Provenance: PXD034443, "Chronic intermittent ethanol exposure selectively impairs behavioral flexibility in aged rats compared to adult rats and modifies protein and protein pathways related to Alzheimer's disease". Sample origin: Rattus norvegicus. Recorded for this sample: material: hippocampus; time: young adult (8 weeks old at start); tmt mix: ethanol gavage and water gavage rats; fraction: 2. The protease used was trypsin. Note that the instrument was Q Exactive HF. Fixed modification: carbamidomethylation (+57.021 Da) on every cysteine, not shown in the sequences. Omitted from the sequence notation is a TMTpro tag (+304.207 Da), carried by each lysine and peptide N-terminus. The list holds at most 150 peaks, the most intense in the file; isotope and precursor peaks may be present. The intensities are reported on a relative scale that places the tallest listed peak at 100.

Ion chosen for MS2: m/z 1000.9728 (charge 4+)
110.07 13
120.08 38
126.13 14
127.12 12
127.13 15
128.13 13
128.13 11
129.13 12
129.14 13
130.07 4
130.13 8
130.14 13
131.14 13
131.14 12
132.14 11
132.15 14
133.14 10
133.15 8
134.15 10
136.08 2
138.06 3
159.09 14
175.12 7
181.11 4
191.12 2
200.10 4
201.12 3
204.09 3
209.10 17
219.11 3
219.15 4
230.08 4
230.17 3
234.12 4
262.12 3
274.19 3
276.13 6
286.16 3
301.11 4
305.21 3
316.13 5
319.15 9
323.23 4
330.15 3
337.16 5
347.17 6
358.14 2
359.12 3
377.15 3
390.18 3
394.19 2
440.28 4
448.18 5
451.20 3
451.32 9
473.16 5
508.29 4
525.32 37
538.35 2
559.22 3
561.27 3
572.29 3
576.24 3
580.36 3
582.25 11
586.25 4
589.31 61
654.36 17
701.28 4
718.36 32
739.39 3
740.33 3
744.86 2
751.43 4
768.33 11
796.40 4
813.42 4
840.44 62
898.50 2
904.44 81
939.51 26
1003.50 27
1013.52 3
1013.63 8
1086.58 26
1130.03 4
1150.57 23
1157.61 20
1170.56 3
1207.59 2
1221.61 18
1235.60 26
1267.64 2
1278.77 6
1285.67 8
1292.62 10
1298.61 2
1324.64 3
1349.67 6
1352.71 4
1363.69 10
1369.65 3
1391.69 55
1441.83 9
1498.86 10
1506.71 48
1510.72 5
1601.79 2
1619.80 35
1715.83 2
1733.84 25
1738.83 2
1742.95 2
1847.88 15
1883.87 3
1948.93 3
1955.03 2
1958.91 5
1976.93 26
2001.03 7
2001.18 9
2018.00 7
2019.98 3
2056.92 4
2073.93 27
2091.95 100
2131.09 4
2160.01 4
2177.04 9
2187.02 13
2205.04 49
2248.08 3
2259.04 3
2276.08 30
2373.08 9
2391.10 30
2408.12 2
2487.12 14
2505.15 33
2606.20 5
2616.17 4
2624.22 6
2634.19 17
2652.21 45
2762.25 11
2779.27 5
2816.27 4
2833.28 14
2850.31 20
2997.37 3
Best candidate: HAQGGMWYGVDINNEDIADNFQAFVWEPAM[+15.9949]VR
Estimated probability: 99%
Also possible: none
Formula: C173[13C]7H259N45[15N]2O53S2 | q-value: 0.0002 | Protein: T-complex protein 1 subunit eta (Cct7, A0A8I6AR12) | Measured neutral mass: 3999.862 Da
Peak assignments:
- y1, 175.12
- y2, 274.19
- y5, 589.31
- y6, 718.36
- y7, 904.44
- y8, 1003.50
- y9, 1150.57
- y10, 1221.61
- y11, 1349.67
- b8, 1235.60
- b9, 1292.62
- b10, 1391.69
- b11, 1506.71
- b12, 1619.80
- b13, 1733.84
- b14, 1847.88
- b15, 1976.93
- b16, 2091.95
- b17, 2205.04
- b18, 2276.08
- b19, 2391.10
- b20, 2505.15
- b21, 2652.21
- y5-CH4SO, 525.32
- y5-NH3, 572.29
- y6-CH4SO, 654.36
- y7-CH4SO, 840.44
- y8-CH4SO, 939.51
- y9-CH4SO, 1086.58
- y10-CH4SO, 1157.61
- y11-CH4SO, 1285.67
- b11-H2O 2+, 744.86
- b12-H2O, 1601.79
- b13-H2O, 1715.83
- b15-H2O, 1958.91
- b16-H2O, 2073.93
- b17-H2O, 2187.02
- b18-NH3, 2259.04
- b18-NH3 2+, 1130.03
- b19-H2O, 2373.08
- b20-H2O, 2487.12
- b21-H2O, 2634.19
- b22-H2O, 2762.25
- b23-H2O, 2833.28
- a10, 1363.69
- a15, 1948.93
- a17, 2177.04
- a18, 2248.08
- a21, 2624.22
- int AF-CO, 191.12
- int AQ, 200.10
- int AF, 219.11
- int DN, 230.08
- int NF-CO, 234.12
- int NF, 262.12
- int FQ, 276.13
- int VW, 286.16
- int ADN, 301.11
- int WE, 316.13
- int FQA, 347.17
- int NNE, 358.14
- int NED, 359.12
- int DNF, 377.15
- int NFQ, 390.18
- int ADNF, 448.18
- int NNED, 473.16
- immonium H, 110.07
- immonium F, 120.08
- immonium Y, 136.08
- immonium W, 159.09
- whole tag, 305.21
- reporter ion, 126.13
- reporter ion, 127.12
- reporter ion, 127.13
- reporter ion, 128.13
- reporter ion, 128.13
- reporter ion, 129.13
- reporter ion, 129.14
- reporter ion, 130.13
- reporter ion, 130.14
- reporter ion, 131.14
- reporter ion, 131.14
- reporter ion, 132.14
- reporter ion, 132.15
- reporter ion, 133.14
- reporter ion, 133.15
- reporter ion, 134.15